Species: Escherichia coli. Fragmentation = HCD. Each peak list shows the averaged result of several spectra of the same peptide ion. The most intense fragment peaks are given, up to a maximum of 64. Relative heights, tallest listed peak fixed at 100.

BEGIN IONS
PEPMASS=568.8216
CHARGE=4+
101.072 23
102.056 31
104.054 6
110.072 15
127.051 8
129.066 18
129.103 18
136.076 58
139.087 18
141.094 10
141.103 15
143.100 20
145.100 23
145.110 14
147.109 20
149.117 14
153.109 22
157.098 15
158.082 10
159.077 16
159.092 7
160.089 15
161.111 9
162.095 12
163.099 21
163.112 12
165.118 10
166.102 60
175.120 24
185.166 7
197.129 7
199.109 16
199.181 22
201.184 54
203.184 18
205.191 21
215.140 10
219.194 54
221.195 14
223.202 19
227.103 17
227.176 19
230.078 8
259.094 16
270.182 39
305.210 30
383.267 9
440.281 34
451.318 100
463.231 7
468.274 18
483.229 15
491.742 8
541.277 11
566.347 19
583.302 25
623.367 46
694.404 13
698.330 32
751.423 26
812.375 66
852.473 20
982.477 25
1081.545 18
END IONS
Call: (itraq8)-YDDNIGVIILTGAGDK(itraq8)
Certainty: very strong
PTMs: an iTRAQ 8-plex tag on the N-terminus and an iTRAQ 8-plex tag on K16
Molecular formula: C87[13C]14H166N24[15N]2O32
Share of listed intensity explained: 41%
Order taken from the database: I5-G6
Fragment ions:
136.076 → imm(Y)
270.182 → int IGV
305.210 → cleaved tag
383.267 → int IGVI
440.281 → a1
451.318 → y1
468.274 → b1
566.347 → y2
583.302 → b2
623.367 → y3
694.404 → y4
698.330 → b3
751.423 → y5
812.375 → b4
852.473 → y6
982.477 → b6
1081.545 → b7